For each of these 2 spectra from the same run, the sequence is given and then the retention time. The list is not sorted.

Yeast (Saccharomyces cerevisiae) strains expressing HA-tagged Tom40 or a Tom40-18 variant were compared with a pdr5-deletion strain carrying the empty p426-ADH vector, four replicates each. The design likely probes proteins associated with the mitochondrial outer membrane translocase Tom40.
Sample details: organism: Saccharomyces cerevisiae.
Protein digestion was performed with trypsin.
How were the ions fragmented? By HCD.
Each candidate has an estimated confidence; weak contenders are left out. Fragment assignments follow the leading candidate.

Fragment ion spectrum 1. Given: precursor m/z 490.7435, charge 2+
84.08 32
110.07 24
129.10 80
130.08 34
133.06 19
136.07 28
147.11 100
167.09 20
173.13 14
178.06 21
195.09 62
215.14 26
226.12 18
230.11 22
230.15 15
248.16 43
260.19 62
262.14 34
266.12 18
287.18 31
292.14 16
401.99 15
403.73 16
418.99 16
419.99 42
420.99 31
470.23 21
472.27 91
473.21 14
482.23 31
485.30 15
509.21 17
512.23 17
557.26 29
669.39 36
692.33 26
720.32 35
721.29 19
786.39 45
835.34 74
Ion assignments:
ion	m/z
y1	147.11
y4	472.27
y1-H2O	129.10
b2	195.09
y2	260.19
y7	786.39
y1-NH3	130.08
K-NH3 immonium	84.08
precursor-NH3 2+	482.23
H immonium	110.07
a2	167.09
b7	721.29
b3	266.12
b5	509.21
ID: GHAENPDIK
Assignment confidence: near certain, 99%
tR = 36.7 min

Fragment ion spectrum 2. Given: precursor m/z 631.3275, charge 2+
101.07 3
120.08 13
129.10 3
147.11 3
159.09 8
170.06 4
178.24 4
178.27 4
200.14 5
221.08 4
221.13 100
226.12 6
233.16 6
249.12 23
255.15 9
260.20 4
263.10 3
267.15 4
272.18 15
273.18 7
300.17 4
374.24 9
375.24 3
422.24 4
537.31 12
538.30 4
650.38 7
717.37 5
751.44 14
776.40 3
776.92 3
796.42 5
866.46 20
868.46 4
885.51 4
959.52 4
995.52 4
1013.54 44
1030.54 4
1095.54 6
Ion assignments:
ion	m/z
a2	221.13
y8	1013.54
b2	249.12
y7	866.46
y6	751.44
F immonium	120.08
y4	537.31
y3	374.24
y5	650.38
y2	260.20
y8-H2O	995.52
y1	147.11
int FD	263.10
y1-H2O	129.10
ID: TFFDTLYNLK
Assignment confidence: near certain, 99%
tR = 104.8 min